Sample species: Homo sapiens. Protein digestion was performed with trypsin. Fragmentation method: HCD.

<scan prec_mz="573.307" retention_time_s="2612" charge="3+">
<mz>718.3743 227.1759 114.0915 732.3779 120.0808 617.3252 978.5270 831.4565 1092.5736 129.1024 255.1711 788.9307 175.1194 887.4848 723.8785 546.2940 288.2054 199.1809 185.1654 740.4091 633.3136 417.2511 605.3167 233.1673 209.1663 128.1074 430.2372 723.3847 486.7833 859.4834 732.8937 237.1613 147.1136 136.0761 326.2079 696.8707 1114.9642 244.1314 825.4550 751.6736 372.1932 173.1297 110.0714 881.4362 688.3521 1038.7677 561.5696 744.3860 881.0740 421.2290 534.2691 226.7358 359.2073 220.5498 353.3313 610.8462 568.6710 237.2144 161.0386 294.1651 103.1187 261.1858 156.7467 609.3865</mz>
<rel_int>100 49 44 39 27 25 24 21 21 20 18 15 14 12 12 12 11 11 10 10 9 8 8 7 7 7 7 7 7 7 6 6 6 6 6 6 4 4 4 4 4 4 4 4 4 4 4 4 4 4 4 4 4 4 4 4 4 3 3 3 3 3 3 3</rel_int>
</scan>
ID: (+42.01)-VLAGDKNFITAEELR [0.99]
Modifications: acetylation on the N-terminus | Elemental formula: C76H124N20O25 | Calculated mass: 1716.9046 Da | Matched intensity: 67% | Bond coverage: 13 of 14 | Source protein: Alpha-actinin-4 (ACTN4, O43707) | Residues: 854-868 | Residues whose order the peaks leave open: G4-D5
Labelled peaks: 114.0915 -> a1 | 120.0808 -> imm(F) | 175.1194 -> y1 | 227.1759 -> a2 | 237.1613 -> b2-H2O | 244.1314 -> int DK | 255.1711 -> b2 | 288.2054 -> y2 | 326.2079 -> b3 | 417.2511 -> y3 | 546.2940 -> y4 | 610.8462 -> y10^2+ | 617.3252 -> y5 | 688.3521 -> y12-NH3^2+ | 696.8707 -> y12^2+ | 718.3743 -> y6 | 723.3847 -> y13-H2O^2+ | 723.8785 -> y13-NH3^2+ | 732.3779 -> y13^2+ | 788.9307 -> y14^2+ | 831.4565 -> y7 | 978.5270 -> y8 | 1092.5736 -> y9